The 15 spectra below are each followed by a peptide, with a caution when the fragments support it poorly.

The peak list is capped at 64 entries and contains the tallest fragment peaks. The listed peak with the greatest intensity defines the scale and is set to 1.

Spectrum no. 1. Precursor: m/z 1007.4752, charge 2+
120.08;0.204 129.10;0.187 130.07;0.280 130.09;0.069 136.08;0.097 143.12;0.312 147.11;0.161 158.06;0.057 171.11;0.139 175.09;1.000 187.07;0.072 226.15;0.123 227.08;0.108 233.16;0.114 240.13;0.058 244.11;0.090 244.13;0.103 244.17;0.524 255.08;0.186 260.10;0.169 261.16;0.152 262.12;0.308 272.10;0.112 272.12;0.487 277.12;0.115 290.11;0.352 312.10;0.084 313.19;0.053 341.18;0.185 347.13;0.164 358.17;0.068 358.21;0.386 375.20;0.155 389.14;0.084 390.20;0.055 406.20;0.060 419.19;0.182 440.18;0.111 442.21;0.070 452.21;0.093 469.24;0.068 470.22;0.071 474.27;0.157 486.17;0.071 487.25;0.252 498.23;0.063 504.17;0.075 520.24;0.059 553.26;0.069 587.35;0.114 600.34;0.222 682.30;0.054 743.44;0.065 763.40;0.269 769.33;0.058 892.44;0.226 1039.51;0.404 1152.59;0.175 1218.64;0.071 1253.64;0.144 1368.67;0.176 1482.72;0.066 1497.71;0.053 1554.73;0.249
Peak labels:
ion	m/z
F immonium	120.08
y1-H2O	129.10
y1-NH3	130.09
Y immonium	136.08
a2	143.12
y1	147.11
b2	171.11
int GE	187.07
y2-H2O	226.15
int LF-CO	233.16
b3-H2O	240.13
y2	244.17
int W[Oxidation]G	260.10
int LF	261.16
int SW[Oxidation]-CO	262.12
int SW[Oxidation]-H2O	272.10
int FE	277.12
int SW[Oxidation]	290.11
y3-NH3	341.18
int SW[Oxidation]G	347.13
y3	358.21
int W[Oxidation]GE	389.14
int LFE	390.20
int FEY	440.18
b4-H2O	442.21
y4-H2O	469.24
y4-NH3	470.22
y4	487.25
int W[Oxidation]GED	504.17
int YLEN	520.24
int LFEY	553.26
y5	600.34
y6	763.40
y7	892.44
y8	1039.51
y9	1152.59
y10	1253.64
y11	1368.67
y12	1497.71
y13	1554.73
What it could be:
  GISW[Oxidation]GEDTLFEYLENPK [75%]

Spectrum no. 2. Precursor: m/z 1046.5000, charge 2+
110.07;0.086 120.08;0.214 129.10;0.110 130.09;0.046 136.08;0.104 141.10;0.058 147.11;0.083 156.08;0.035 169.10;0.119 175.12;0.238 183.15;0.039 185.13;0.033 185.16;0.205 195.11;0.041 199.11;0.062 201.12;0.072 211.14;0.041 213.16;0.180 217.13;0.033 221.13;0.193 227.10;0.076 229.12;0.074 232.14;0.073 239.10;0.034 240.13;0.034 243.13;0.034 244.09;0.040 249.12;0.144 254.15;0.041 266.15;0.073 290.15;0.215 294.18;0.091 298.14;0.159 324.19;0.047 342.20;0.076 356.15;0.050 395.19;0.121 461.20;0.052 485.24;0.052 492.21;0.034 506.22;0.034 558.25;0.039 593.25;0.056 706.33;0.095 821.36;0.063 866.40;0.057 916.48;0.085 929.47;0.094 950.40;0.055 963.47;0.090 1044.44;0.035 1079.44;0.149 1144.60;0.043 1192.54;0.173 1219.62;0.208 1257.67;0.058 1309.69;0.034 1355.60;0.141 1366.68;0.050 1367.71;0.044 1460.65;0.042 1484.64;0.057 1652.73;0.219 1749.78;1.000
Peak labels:
ion	m/z
Y immonium	136.08
int PA-CO	141.10
int PA	169.10
y1	175.12
a2	185.16
int PP	195.11
int EP-CO	199.11
int DL-CO	201.12
b2	213.16
int EP	227.10
int DL	229.12
int LE	243.13
int PPA	266.15
y2	290.15
int PAE	298.14
b3-H2O	324.19
b3	342.20
int EPPA	395.19
int PAEY	461.20
y4	492.21
y5	593.25
y6	706.33
y7	821.36
y15-H2O²⁺	866.40
y8	950.40
y9	1079.44
y10	1192.54
y11	1355.60
y12	1484.64
y14	1652.73
y15	1749.78
What it could be:
  VLEPPAEYLEEDLTSDDR selected as M+1 [90%]
Calculated monoisotopic mass: 2089.9692 Da | Bonds covered: 14 of 17

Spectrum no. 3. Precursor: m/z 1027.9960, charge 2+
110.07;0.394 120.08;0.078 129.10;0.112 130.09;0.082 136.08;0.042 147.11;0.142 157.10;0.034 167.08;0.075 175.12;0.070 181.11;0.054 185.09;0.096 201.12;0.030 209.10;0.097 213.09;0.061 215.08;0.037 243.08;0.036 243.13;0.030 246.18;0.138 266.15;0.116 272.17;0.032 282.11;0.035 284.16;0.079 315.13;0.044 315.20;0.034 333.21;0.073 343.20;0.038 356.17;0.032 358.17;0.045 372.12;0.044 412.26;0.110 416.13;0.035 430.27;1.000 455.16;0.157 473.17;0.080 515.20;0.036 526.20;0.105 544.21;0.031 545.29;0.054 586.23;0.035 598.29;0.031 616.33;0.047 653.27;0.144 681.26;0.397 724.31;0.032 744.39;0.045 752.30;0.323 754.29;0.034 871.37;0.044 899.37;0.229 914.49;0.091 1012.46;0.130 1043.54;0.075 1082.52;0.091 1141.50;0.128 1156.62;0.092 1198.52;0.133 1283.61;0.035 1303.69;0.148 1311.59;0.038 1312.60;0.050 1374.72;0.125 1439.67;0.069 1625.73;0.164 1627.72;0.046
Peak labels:
ion	m/z
H immonium	110.07
F immonium	120.08
y1-H2O	129.10
y1-NH3	130.09
y1	147.11
int PS-CO	157.10
int PS-H2O	167.08
int AH-CO	181.11
int PS	185.09
int AH	209.10
int DP	213.09
a2	215.08
b2	243.08
int LE	243.13
y2	246.18
int PSV-H2O	266.15
int PSV	284.16
int QAD	315.13
y3-H2O	315.20
y3	333.21
int HAF	356.17
b3	372.12
y4-H2O	412.26
y4	430.27
b4-H2O	455.16
b4	473.17
b5-H2O	526.20
b5	544.21
y5	545.29
y6	616.33
a6	653.27
b6	681.26
a7	724.31
y7	744.39
b7	752.30
a8	871.37
b8	899.37
y9	914.49
b9	1012.46
y10	1043.54
b10	1141.50
y11	1156.62
b11	1198.52
y12	1303.69
y13	1374.72
b13	1439.67
b15	1625.73
What it could be:
  C[Pyro-carbamidomethyl]VETAHAFLEGLQADPSVK [75%]

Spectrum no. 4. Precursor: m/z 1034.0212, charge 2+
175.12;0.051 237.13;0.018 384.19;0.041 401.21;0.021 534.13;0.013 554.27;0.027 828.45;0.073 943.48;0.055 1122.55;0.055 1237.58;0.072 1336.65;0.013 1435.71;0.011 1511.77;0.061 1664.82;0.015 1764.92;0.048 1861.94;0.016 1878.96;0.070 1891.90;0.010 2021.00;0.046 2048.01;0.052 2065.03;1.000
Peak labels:
ion	m/z
y1	175.12
y3-NH3	384.19
y3	401.21
b5	554.27
y7	828.45
y8	943.48
b11	1122.55
b12	1237.58
b13	1336.65
b14	1435.71
y14	1511.77
b16	1664.82
y16	1764.92
y17-NH3	1861.94
y17	1878.96
precursor	2065.03
What it could be:
  GENPRPGTVVDDVVTQPER selected as M+2 [99%]
Calculated monoisotopic mass: 2064.0236 Da | Bonds covered: 9 of 18 | Organism: Spodoptera frugiperda

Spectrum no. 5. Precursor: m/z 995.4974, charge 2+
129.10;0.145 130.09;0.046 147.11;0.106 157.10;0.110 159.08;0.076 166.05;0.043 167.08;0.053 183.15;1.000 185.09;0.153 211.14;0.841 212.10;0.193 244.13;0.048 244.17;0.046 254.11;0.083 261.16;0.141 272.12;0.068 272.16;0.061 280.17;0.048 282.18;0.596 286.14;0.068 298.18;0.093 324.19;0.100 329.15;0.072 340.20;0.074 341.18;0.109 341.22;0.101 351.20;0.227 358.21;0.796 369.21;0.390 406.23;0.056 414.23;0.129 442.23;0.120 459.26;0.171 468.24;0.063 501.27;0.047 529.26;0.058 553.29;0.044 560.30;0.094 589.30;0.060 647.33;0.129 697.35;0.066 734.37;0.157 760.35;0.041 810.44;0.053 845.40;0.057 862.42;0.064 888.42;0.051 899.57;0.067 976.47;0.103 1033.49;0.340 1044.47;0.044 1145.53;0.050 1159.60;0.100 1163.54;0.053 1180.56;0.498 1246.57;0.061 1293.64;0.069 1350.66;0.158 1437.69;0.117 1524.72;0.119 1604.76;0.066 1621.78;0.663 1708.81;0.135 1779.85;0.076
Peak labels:
ion	m/z
y1-H2O	129.10
y1-NH3	130.09
y1	147.11
int SP-CO	157.10
int AS	159.08
int SP-H2O	167.08
a2	183.15
int SP	185.09
b2	211.14
int PN	212.10
y2-NH3	244.13
int SPS-H2O	254.11
y2	261.16
int SPS	272.12
int LAS	272.16
b3	282.18
int PSSG	329.15
y3-H2O	340.20
y3-NH3	341.18
a4	341.22
b4-H2O	351.20
y3	358.21
b4	369.21
y4-NH3	442.23
y4	459.26
b6	553.29
y5	560.30
int PSSGIF	589.30
y6	647.33
b8	697.35
y7	734.37
b9	810.44
y8-NH3	845.40
y8	862.42
y9	976.47
y10	1033.49
y11-NH3	1163.54
y11	1180.56
y12	1293.64
y13	1350.66
y14	1437.69
y15	1524.72
y16-NH3	1604.76
y16	1621.78
y17	1708.81
y18	1779.85
What it could be:
  PLASPSSGIFGNQSSTTPNK [99%]
Calculated monoisotopic mass: 1988.9803 Da | Bonds covered: 18 of 19

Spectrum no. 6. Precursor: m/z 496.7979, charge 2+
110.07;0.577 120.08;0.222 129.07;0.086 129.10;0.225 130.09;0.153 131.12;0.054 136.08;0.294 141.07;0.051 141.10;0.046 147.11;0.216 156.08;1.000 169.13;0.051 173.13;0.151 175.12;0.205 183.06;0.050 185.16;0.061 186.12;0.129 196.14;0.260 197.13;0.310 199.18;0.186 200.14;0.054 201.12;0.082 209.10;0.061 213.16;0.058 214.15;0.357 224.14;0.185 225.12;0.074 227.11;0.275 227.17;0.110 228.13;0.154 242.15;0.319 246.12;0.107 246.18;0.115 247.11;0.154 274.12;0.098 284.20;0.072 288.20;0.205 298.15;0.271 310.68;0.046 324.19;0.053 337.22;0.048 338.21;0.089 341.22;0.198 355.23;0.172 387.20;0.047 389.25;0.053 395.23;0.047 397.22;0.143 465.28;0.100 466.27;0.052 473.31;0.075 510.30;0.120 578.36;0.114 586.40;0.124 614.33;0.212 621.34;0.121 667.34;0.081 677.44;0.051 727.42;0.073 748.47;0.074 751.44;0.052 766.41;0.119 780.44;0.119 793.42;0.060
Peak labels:
ion	m/z
H immonium	110.07
y1	156.08
int LV-CO	185.16
int LL-CO	199.18
y2-H2O	209.10
int LV	213.16
a2	214.15
b2-H2O	224.14
b2-NH3	225.12
y2	227.11
int LL	227.17
b2	242.15
int LVA	284.20
y3	298.15
b3-H2O	337.22
b3-NH3	338.21
int QLV	341.22
b3	355.23
y4	397.22
b4-H2O	465.28
b4-NH3	466.27
y5	510.30
b5-H2O	578.36
y6-NH3	621.34
b6-H2O	677.44
b7-H2O	748.47
y7	751.44
What it could be:
  QLLQLVAAH [99%]
Calculated monoisotopic mass: 991.5815 Da | Bonds covered: 7 of 8 | Specificity: one end was not made by the enzyme

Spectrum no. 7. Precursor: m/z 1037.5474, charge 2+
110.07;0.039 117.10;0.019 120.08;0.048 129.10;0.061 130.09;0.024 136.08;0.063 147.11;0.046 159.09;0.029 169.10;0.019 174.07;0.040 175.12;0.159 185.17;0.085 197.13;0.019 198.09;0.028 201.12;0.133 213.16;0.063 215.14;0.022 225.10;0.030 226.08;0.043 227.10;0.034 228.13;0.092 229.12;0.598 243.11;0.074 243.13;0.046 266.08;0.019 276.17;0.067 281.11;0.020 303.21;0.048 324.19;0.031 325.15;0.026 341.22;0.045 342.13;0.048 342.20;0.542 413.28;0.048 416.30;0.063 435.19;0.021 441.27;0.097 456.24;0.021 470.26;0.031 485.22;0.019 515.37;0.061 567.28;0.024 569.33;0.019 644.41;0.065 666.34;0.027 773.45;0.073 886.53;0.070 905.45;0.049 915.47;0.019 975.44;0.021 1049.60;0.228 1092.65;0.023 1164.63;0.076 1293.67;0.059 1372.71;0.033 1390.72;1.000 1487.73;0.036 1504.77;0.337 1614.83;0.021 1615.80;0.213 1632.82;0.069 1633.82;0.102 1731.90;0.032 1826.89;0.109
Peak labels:
ion	m/z
Y immonium	136.08
y1	175.12
int LV-CO	185.17
a2	201.12
int LV	213.16
int EL-CO	215.14
int PE	227.10
int VQ	228.13
b2	229.12
int QN	243.11
int EL	243.13
y2	303.21
b3-H2O	324.19
int LVQ	341.22
int PED	342.13
b3	342.20
a4	413.28
y3	416.30
b4	441.27
int ELVQ	470.26
y4	515.37
b5	569.33
y5	644.41
y6	773.45
y7	886.53
y8	1049.60
y9	1164.63
y10	1293.67
y11-H2O	1372.71
y11	1390.72
y12-NH3	1487.73
y12	1504.77
y13-H2O	1614.83
y13-NH3	1615.80
y13	1632.82
y13 iso1	1633.82
y14	1731.90
What it could be:
  VELVQNPEDYIEEVIKR selected as M+1 [99%]
Calculated monoisotopic mass: 2072.0790 Da | Bonds covered: 15 of 16

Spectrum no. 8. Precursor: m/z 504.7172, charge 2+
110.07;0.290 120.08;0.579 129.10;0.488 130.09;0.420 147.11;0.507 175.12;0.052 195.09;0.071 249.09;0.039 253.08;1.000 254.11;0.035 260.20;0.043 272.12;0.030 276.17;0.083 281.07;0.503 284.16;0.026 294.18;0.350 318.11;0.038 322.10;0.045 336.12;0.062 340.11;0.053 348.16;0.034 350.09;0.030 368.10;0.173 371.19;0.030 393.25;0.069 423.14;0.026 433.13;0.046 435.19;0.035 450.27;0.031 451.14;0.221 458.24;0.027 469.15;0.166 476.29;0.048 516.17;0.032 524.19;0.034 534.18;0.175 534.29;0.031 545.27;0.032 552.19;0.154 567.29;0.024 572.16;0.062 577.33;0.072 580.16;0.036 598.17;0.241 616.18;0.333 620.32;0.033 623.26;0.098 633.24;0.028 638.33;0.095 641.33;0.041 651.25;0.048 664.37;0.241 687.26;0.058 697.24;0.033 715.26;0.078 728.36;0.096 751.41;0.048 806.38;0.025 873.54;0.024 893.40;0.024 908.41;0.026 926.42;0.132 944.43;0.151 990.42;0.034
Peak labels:
ion	m/z
H immonium	110.07
F immonium	120.08
y1-H2O	129.10
y1-NH3	130.09
y1	147.11
int TM[Oxidation]	249.09
a2	253.08
y2-H2O	276.17
b2	281.07
y2	294.18
int STM[Oxidation]-H2O	318.11
int STM[Oxidation]	336.12
a3	340.11
int TM[Oxidation]V	348.16
b3-H2O	350.09
b3	368.10
y3	393.25
int STM[Oxidation]V	435.19
b4-H2O	451.14
b4	469.15
y4-CH4SO	476.29
b5-CH4SO	552.19
y5-CH4SO	577.33
b5-H2O	598.17
b5	616.18
y5	641.33
y6-CH4SO	664.37
a6	687.26
b6-H2O	697.24
b6	715.26
y6	728.36
What it could be:
  C[Pyro-carbamidomethyl]HSTM[Oxidation]VFK [75%]

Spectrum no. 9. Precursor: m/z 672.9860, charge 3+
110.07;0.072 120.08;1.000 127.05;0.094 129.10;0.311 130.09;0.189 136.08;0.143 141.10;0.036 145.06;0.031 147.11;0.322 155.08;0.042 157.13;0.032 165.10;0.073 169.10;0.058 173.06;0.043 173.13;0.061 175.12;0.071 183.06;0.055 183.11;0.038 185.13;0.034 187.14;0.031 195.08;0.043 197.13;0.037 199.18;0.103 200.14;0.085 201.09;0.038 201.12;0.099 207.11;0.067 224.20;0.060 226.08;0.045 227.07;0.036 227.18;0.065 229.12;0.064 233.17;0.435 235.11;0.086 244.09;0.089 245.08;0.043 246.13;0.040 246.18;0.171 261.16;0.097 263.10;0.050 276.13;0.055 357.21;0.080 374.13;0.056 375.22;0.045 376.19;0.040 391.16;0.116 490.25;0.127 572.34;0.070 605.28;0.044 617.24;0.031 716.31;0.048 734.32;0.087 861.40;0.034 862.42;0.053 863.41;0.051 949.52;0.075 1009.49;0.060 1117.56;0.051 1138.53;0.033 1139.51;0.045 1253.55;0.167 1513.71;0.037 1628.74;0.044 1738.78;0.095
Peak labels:
ion	m/z
F immonium	120.08
y1-H2O	129.10
y1-NH3	130.09
y1	147.11
int LD-CO	201.12
int DE-H2O	227.07
int LD	229.12
a2	233.17
int DF-CO	235.11
int QD	244.09
int DE	245.08
y2	246.18
b2	261.16
int DF	263.10
int FQ	276.13
y3-H2O	357.21
y3	375.22
int DFL	376.19
int FQD	391.16
y4	490.25
y5	605.28
y6-H2O	716.31
y6	734.32
y7	862.42
y8	1009.49
y9	1138.53
y10	1253.55
y12	1513.71
y13	1628.74
y14-H2O	1738.78
What it could be:
  LFQDFLDEFKEDN[Deamidated]EVK [99%]
Calculated monoisotopic mass: 2015.9364 Da | Bonds covered: 13 of 15 | Organism: Spodoptera frugiperda

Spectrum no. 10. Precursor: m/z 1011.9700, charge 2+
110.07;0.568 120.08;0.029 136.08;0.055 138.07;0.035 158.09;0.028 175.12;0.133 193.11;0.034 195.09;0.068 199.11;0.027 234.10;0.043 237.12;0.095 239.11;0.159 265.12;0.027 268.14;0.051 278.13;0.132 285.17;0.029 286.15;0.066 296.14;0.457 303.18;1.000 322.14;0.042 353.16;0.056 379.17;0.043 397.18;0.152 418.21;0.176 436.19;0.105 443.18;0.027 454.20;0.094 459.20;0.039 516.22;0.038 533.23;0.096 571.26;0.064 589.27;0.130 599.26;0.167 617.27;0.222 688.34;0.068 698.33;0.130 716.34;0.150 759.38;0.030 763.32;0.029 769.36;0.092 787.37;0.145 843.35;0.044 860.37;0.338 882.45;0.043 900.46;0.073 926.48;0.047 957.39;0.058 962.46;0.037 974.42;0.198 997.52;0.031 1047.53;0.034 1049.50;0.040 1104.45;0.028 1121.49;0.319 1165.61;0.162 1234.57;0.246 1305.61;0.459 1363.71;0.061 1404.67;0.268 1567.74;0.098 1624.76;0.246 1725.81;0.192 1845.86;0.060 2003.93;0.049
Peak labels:
ion	m/z
H immonium	110.07
F immonium	120.08
Y immonium	136.08
y1-NH3	158.09
y1	175.12
int GH	195.09
int PT	199.11
int HT	239.11
a3	268.14
b3-H2O	278.13
y2-H2O	285.17
y2-NH3	286.15
b3	296.14
y2	303.18
int TGY	322.14
int GHTG	353.16
b4-H2O	379.17
b4	397.18
y3	418.21
b5-H2O	436.19
int PTED	443.18
b5	454.20
int HTGY	459.20
y4	533.23
a6	589.27
b6-H2O	599.26
b6	617.27
a7	688.34
b7-H2O	698.33
b7	716.34
a8	759.38
y6	763.32
b8-H2O	769.36
b8	787.37
y7-NH3	843.35
y7	860.37
b9-H2O	882.45
b9	900.46
y8-NH3	957.39
y8	974.42
b10	1047.53
y9-NH3	1104.45
y9	1121.49
y10	1234.57
y11	1305.61
y12	1404.67
y13	1567.74
y14	1624.76
y15	1725.81
What it could be:
  TGHTGYVALFNPTEDDQR selected as M+2 [99%]
Calculated monoisotopic mass: 2019.9286 Da | Bonds covered: 14 of 17

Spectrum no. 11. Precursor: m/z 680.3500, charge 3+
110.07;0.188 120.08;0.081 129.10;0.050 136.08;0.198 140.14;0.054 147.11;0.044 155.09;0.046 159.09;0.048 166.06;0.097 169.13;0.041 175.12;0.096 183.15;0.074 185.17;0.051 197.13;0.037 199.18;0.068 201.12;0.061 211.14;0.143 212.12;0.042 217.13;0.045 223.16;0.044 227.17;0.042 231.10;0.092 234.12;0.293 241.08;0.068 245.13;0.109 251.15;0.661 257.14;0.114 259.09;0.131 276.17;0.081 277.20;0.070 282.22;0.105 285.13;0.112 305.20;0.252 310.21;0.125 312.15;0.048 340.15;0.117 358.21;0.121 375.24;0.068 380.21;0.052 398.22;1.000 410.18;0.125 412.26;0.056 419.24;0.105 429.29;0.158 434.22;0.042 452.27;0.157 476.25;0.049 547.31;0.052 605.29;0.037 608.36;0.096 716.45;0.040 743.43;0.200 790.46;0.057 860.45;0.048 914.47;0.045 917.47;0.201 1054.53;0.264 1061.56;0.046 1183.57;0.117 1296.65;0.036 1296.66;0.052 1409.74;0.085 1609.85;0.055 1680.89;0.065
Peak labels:
ion	m/z
H immonium	110.07
y1	175.12
a2	231.10
b2-H2O	241.08
b2	259.09
y2	276.17
b3-H2O	340.15
y4	476.25
y5	605.29
y8	860.45
y9	917.47
y10	1054.53
y11	1183.57
y12	1296.66
y13	1409.74
y15	1609.85
y16	1680.89
What it could be:
  EEVASILLEHGAAIEAETR selected as M+1 [90%]
Calculated monoisotopic mass: 2037.0378 Da | Bonds covered: 13 of 18

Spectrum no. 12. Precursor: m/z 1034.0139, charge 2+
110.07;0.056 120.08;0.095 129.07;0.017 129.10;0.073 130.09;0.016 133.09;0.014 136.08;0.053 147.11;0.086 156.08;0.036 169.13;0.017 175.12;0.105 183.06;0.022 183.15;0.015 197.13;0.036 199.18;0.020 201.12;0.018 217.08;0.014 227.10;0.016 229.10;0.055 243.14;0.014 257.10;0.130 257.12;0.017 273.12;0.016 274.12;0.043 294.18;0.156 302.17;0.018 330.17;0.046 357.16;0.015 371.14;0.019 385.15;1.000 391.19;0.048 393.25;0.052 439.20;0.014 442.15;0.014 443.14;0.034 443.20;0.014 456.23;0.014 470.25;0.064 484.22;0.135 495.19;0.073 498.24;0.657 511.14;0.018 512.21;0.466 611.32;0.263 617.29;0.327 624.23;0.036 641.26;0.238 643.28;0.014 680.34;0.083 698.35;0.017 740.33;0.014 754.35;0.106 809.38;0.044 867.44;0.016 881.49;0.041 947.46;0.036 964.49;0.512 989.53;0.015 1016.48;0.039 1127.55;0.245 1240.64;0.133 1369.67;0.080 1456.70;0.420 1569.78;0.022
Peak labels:
ion	m/z
H immonium	110.07
Y immonium	136.08
y1	175.12
int IS	201.12
int SE	217.08
int PE	227.10
a2	229.10
int EL	243.14
b2	257.10
int ISE	330.17
a3	357.16
b3	385.15
y3	391.19
a4	470.25
b4	498.24
b5	611.32
y5	617.29
b6-H2O	680.34
b6	698.35
y6	754.35
b7-H2O	809.38
y7	867.44
y8-NH3	947.46
y8	964.49
y9	1127.55
y10	1240.64
y11	1369.67
y12	1456.70
y13	1569.78
What it could be:
  C[Pyro-carbamidomethyl]LQLISELYPIHPESER [75%]

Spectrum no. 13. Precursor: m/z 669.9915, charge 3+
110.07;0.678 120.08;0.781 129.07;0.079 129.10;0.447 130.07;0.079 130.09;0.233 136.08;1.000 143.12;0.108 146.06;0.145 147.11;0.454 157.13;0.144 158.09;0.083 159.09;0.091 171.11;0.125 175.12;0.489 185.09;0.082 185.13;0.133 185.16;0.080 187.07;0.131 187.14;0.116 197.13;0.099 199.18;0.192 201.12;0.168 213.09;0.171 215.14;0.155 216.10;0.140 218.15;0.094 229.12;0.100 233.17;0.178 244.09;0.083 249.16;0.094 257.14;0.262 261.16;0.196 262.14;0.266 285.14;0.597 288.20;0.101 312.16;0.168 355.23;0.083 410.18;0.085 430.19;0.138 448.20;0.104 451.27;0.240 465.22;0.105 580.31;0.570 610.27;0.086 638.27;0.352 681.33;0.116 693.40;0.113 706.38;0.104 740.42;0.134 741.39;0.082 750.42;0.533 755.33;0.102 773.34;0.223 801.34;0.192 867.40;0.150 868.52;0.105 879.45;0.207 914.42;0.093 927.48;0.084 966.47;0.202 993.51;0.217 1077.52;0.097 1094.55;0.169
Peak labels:
ion	m/z
H immonium	110.07
F immonium	120.08
Y immonium	136.08
int GI-CO	143.12
y1-NH3	158.09
W immonium	159.09
int GI	171.11
y1	175.12
int EG	187.07
int LT-CO	187.14
int LT-H2O	197.13
int LT	215.14
int TN	216.10
int NE	244.09
a2	257.14
b2	285.14
y2	288.20
b3-H2O	430.19
b3	448.20
y3	451.27
y4	580.31
b4	638.27
y5	693.40
y6	750.42
a5	773.34
b5	801.34
y7	879.45
b6	914.42
y8	993.51
y9-NH3	1077.52
y9	1094.55
What it could be:
  HFYW[Trp->Kynurenin]YLTNEGIEYLR [90%]
Calculated monoisotopic mass: 2006.9527 Da | Bonds covered: 13 of 14

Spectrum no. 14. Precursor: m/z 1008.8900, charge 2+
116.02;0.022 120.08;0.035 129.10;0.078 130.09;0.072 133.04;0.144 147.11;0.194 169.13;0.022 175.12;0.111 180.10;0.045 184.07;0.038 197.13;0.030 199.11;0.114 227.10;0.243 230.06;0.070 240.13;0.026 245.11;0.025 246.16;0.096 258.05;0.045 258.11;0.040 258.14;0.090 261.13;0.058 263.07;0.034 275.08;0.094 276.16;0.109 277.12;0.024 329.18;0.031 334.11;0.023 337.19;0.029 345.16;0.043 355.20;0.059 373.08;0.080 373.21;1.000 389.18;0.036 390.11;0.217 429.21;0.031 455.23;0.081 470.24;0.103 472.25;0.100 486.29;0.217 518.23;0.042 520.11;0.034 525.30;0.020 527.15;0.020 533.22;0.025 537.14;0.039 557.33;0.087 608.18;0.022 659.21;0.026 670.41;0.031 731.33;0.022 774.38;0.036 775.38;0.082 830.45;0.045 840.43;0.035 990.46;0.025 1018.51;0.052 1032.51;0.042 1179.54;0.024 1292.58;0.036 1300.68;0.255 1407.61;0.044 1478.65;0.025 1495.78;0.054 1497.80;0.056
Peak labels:
ion	m/z
y1-H2O	129.10
y1-NH3	130.09
a1	133.04
y1	147.11
int PE-CO	199.11
int PE	227.10
b2-NH3	258.05
y2-H2O	258.14
int DM[Oxidation]	263.07
b2	275.08
y2	276.16
int DM[Oxidation]A	334.11
int C[Carbamidomethyl]LA	345.16
y3-H2O	355.20
b3-NH3	373.08
y3	373.21
b3	390.11
y4	486.29
b4-NH3	520.11
b4	537.14
y5	557.33
b5	608.18
b6-CH4SO	659.21
y6	670.41
y7	830.45
y9	1018.51
y11	1292.58
y12	1407.61
y13	1478.65
What it could be:
  C[Carbamidomethyl]NDM[Oxidation]ADNC[Carbamidomethyl]GMC[Carbamidomethyl]LALPEK selected as M+2 [90%]
Calculated monoisotopic mass: 2013.7723 Da | Bonds covered: 13 of 16

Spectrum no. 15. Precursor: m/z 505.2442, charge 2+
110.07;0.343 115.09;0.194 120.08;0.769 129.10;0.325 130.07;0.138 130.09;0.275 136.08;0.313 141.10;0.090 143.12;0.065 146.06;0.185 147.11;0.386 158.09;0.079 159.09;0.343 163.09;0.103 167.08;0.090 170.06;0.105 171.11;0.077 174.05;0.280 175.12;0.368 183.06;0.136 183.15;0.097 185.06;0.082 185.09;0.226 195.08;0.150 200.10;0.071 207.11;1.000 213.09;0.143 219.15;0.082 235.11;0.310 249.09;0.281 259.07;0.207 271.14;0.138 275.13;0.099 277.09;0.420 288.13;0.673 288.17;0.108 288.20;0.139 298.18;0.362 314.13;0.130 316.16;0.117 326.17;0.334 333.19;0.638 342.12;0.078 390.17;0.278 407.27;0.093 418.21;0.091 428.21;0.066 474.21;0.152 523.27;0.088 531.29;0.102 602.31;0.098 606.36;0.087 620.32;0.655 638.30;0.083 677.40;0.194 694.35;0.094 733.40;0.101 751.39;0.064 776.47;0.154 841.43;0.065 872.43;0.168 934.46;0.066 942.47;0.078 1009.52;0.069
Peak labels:
ion	m/z
y1-H2O	129.10
y1-NH3	130.09
y1	147.11
W immonium	159.09
b2-CH4SO	213.09
a2	249.09
b2-H2O	259.07
b2	277.09
y2-NH3	316.16
b3-CH4SO	326.17
y2	333.19
b3	390.17
int PW[Trp->Kynurenin]W	474.21
y3	523.27
y4-H2O	602.31
y4	620.32
y5	733.40
What it could be:
  M[Oxidation]ELPW[Trp->Kynurenin]WK [90%]
Calculated monoisotopic mass: 1008.4739 Da | Bonds covered: 5 of 6

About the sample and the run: Species in the dataset: Spodoptera frugiperda and Trichoplusia ni. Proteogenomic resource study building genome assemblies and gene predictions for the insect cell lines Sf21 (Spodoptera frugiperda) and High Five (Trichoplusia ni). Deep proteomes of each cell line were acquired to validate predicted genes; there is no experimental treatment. Proteolysis was carried out with trypsin. Note that fragments of known charge are reported as if singly charged.